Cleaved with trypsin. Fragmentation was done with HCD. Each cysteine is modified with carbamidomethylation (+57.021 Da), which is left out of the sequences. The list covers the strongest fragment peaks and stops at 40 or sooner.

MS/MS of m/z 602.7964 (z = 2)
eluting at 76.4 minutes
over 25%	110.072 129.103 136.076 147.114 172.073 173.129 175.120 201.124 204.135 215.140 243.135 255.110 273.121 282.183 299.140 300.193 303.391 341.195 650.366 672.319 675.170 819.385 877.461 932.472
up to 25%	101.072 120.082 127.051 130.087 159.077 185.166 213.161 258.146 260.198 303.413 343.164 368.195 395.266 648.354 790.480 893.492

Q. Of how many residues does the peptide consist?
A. Residues: 11.

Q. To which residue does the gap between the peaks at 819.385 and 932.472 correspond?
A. Between the peaks lies a gap of 113.087, matching leucine or isoleucine (L/I), for which the residue mass is 113.084.

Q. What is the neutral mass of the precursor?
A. 1203.578 Da, obtained as 2 × (m/z − 1.00728).

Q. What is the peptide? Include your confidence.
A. NGTLFAMEHGK
Confidence in the match: secure, 99%

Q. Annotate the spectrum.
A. 110.072: H immonium, 120.082: F immonium, 129.103: y(1)-18, 130.087: y(1)-17, 147.114: y(1), 172.073: b(2), 204.135: y(2), 255.110: b(3)-18, 273.121: b(3), 341.195: y(3), 368.195: b(4)-18, 672.319: y(6), 819.385: y(7), 932.472: y(8)

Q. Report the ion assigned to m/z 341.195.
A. At m/z 341.195: y(3), corresponding to the last 3 residues (HGK), charge 1+.

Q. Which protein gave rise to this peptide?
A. Large ribosomal subunit protein bL27m (mRpL27-RA, B5RJ05), residues 96 to 106 (shared; other genes: 2).